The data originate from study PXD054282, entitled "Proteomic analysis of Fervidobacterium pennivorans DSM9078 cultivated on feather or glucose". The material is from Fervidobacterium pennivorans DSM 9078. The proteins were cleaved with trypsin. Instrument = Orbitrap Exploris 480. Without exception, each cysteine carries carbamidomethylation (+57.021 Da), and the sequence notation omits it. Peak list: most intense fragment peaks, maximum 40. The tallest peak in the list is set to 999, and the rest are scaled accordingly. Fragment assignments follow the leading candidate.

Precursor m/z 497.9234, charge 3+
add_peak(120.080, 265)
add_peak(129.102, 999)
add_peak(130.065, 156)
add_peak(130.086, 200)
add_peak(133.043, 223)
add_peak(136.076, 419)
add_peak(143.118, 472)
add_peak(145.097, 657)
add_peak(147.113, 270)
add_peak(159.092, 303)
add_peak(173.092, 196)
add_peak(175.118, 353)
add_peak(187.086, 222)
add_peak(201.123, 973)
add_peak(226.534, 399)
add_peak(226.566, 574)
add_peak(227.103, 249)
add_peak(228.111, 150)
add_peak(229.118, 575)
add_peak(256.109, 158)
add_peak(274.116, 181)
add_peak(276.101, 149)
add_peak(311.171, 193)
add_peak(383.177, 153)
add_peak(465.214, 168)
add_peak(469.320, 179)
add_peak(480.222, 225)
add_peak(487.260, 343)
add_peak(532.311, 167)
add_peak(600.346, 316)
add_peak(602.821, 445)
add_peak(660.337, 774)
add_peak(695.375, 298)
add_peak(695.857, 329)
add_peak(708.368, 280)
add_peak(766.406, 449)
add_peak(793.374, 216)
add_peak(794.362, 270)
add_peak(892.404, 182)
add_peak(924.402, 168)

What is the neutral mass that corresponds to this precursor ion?
Subtract 1.00728 from the m/z and multiply the result by 3: 1490.748 Da.

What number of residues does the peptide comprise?
13 residues long.

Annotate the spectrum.
175.118 is y1 +R, 487.260 is y4 +TNP, 600.346 is y5 +I, 602.821 is y10(2+), 660.337 is y11(2+) +D, 695.857 is y12(2+) +A, 173.092 is b2 +TA, 892.404 is b8, 145.097 is a2, 136.076 is immonium Y

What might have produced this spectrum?
TADGREYVITNPR (0.99)

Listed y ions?
y1, y4, y5, y10, y11 and y12.

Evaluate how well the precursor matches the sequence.
Calc. m/z 497.9232, error +0.4 ppm.